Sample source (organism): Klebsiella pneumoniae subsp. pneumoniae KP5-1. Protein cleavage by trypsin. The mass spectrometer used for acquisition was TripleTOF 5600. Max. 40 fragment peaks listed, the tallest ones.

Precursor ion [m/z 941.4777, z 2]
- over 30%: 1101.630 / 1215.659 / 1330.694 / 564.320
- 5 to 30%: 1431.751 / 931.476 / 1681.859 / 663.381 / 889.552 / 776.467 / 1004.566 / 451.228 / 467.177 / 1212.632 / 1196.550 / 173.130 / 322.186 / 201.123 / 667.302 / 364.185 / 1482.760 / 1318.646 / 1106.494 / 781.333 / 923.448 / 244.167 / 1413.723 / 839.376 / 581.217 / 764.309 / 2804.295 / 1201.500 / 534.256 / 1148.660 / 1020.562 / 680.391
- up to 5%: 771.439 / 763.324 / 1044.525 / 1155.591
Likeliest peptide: TVYSTDNPDLLVLEFR - almost certain, 99%
Modifications: none
Error: -5.9 ppm
Backbone bonds with an ion: 13 of 15
From protein: Phosphoribosylaminoimidazole-succinocarboxamide synthase (purC, A6TC99)
Location: 14-29
Protein's organism: Klebsiella pneumoniae
Observed mass: 1880.941 Da
Interpreted peaks: 173.130 [a2+]; 201.123 [b2+]; 322.186 [y2+]; 364.185 [b3+]; 451.228 [b4+]; 467.177 [int. YSTD]; 534.256 [b5-H2O+]; 564.320 [y4+]; 663.381 [y5+]; 667.302 [b6+]; 763.324 [b7-H2O+]; 764.309 [b7-NH3+]; 776.467 [y6+]; 781.333 [b7+]; 889.552 [y7+]; 1004.566 [y8+]; 1101.630 [y9+]; 1106.494 [b10+]; 1215.659 [y10+]; 1318.646 [b12+]; 1330.694 [y11+]; 1413.723 [b13-H2O+]; 1431.751 [b13+]; 1681.859 [y14+]